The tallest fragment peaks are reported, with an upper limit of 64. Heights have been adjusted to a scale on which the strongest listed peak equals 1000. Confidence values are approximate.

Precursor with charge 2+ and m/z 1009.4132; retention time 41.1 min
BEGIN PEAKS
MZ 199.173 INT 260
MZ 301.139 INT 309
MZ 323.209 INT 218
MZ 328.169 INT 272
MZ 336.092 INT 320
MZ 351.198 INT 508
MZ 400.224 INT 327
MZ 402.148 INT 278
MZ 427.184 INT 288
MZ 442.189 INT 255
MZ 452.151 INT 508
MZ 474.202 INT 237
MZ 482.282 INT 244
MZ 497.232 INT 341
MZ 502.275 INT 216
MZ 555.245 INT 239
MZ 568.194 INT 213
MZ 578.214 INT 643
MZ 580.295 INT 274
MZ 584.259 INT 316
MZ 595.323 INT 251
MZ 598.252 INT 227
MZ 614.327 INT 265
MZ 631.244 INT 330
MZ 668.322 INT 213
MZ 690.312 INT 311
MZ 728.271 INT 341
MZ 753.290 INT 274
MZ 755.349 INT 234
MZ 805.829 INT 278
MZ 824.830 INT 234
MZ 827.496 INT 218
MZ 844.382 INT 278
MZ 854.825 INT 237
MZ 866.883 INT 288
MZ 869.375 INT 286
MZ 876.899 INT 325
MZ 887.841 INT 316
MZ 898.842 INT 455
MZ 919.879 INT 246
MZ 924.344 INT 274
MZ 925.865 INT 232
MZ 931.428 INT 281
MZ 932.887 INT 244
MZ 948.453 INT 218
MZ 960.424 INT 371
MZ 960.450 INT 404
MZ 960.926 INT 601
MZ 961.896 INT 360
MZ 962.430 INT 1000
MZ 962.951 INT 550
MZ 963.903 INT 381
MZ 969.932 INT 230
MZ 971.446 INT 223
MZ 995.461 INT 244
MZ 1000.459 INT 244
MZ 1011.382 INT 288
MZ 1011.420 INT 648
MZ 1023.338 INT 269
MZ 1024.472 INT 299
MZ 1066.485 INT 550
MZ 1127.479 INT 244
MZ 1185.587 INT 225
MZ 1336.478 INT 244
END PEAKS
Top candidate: APS[Phospho]LEDGSDAFM[Oxidation]SPQDVR, 85%; or APSLEDGS[Phospho]DAFM[Oxidation]SPQDVR, 5%
The site of the modification is ambiguous.
Modifications: phosphorylation on S3 and oxidation on M12; Elemental formula: C80H125N22O35PS; Calculated mass: 2016.8136 Da; Error: -0.9 ppm; Source protein: Large neutral amino acids transporter small subunit 3 (SLC43A1, O75387); Measured neutral mass: 2016.812 Da
Peak identities (top candidate):
| m/z | ion |
|---|---|
| 336.09 | b3 |
| 351.20 | b4-H3PO4 |
| 578.21 | b5 |
| 614.33 | y5 |
| 960.42 | prec-H3PO4++ |
| 960.93 | prec-H3PO4++ M+1 |
| 995.46 | y8 |
| 1023.34 | b10 |
| 1066.49 | y9 |

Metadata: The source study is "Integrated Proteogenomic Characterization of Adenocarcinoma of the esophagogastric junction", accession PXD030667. The material is from Homo sapiens. Peptides were generated by digestion with trypsin. Run on autoflex.